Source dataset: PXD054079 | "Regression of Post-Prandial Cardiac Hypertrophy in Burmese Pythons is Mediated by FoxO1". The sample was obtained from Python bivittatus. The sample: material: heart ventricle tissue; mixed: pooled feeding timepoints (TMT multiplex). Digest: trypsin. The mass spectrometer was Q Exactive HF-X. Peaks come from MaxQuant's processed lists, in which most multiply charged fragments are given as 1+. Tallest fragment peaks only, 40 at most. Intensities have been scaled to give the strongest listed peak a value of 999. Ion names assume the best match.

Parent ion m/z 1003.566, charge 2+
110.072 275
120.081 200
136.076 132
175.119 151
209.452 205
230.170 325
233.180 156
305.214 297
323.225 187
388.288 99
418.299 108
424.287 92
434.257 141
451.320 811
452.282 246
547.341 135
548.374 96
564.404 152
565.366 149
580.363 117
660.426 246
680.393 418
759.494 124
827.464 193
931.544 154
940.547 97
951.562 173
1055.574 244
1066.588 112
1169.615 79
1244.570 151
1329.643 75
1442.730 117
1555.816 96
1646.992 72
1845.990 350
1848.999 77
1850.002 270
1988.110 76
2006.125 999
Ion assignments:
| m/z | ion |
|---|---|
| 120.081 | Imm-F |
| 305.214 | intact tag |
| 424.287 | a1 |
| 451.320 | y1 |
| 452.282 | b1 |
| 564.404 | y2 |
| 565.366 | b2 |
| 680.393 | b3 |
| 827.464 | b4 |
| 940.547 | b5 |
| 951.562 | y5 |
| 1055.574 | b6 |
| 1066.588 | y6 |
| 1169.615 | b7 |
| 1329.643 | b8 |
| 1442.730 | b9 |
| 1555.816 | b10 |
| 2006.125 | parent |
Sequence: [TMTpro]-FIDFIDNC[Carbamidomethyl]LIK[TMTpro] (99%)
Formula: C81[13C]14H150N16[15N]4O24S
Matched intensity: 56%
Bond coverage: 10 of 10
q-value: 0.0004
From protein: non-specific serine/threonine protein kinase (MINK1, A0A9F5N4D2)
Taxon: Python bivittatus
Order taken from the database: none